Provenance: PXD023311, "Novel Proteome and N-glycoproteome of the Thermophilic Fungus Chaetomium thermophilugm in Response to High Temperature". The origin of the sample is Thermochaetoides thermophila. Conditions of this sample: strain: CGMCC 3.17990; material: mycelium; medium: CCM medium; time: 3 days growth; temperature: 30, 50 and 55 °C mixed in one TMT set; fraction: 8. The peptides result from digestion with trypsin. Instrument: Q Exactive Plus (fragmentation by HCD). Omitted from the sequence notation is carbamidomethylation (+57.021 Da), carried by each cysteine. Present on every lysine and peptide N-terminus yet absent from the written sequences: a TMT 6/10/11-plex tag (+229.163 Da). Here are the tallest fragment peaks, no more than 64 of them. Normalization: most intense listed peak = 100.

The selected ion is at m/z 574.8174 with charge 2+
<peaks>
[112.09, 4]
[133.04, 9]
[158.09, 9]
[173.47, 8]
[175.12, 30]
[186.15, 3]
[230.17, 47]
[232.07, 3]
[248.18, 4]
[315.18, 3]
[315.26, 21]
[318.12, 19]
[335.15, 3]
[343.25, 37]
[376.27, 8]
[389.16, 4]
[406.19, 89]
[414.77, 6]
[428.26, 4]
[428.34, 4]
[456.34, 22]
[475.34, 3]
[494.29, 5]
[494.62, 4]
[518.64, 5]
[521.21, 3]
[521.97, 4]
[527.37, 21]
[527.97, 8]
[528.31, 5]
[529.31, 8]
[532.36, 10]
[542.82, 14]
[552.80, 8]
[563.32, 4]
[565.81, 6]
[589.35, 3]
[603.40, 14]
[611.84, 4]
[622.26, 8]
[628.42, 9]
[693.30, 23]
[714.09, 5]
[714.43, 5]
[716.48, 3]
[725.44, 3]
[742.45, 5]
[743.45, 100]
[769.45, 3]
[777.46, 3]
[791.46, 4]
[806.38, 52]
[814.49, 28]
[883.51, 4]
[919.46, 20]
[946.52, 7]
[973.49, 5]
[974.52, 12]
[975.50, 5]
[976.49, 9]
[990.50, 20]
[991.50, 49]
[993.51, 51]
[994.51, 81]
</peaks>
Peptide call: LLATDACR
Posterior probability: 99%
Other possibilities: none found
Formula: C45[13C]4H86N13[15N]O15S
Calculated mass: 1147.6222 Da
Intensity explained: 59%
Backbone bonds with an ion: 7 of 7
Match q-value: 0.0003
Protein: ethanolamine-phosphate cytidylyltransferase (CTHT_0063050, G0SEA4)
Location: 72-79
Taxon: Chaetomium thermophilum
Neutral mass: 1147.620 Da
Peak identities: 112.09 immonium R-NH3, 133.04 immonium C(cam), 158.09 y1-NH3, 175.12 y1, 230.17 intact tag, 232.07 AC internal, 315.26 a1, 318.12 y2-NH3, 335.15 y2, 343.25 b1, 389.16 y3-NH3, 406.19 y3, 428.34 a2, 456.34 b2, 521.21 y4, 527.37 b3, 565.81 parent-H2O^2+, 622.26 y5, 628.42 b4, 693.30 y6, 725.44 b5-H2O, 743.45 b5, 806.38 y7, 814.49 b6, 946.52 a7, 974.52 b7